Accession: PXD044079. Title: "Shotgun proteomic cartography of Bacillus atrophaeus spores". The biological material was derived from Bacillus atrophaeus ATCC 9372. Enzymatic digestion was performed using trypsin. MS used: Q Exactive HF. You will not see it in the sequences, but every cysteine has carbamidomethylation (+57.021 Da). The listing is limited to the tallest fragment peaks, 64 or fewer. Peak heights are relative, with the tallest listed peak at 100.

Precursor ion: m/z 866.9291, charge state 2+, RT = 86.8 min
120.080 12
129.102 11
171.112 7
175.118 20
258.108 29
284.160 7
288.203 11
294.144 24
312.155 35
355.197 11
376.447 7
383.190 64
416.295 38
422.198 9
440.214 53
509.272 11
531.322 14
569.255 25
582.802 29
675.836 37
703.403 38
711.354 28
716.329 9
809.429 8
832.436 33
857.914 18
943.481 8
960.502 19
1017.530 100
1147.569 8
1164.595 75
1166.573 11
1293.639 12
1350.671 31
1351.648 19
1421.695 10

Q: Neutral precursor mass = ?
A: 1731.844 Da. Working: subtract the proton mass 1.00728 from the m/z, then multiply by 2.

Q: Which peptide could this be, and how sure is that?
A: [-17.0265]-QTVAGEFGQETADKLR
Assignment confidence: 99%

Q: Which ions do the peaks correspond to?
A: 120.08 [immonium F] | 171.11 [internal VA] | 175.12 [y1] | 258.11 [internal QE] | 284.16 [a3] | 288.20 [y2] | 294.14 [b3-H2O] | 312.16 [b3] | 355.20 [a4] | 383.19 [b4] | 416.30 [y3] | 422.20 [b5-H2O] | 440.21 [b5] | 509.27 [y9²⁺] | 531.32 [y4] | 569.26 [b6] | 582.80 [y10²⁺] | 675.84 [y12²⁺] | 703.40 [y6] | 711.35 [y13²⁺] | 716.33 [b7] | 832.44 [y7] | 857.91 [precursor-H2O²⁺] | 943.48 [y8-NH3] | 960.50 [y8] | 1017.53 [y9] | 1147.57 [y10-NH3] | 1164.60 [y10] | 1293.64 [y11] | 1350.67 [y12] | 1421.70 [y13]

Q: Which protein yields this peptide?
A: Triosephosphate isomerase (tpiA, A0ABM5M187), residues 192 to 207.

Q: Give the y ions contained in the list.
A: y1, y2, y3, y4, y6, y7, y8, y9, y10, y11, y12 and y13.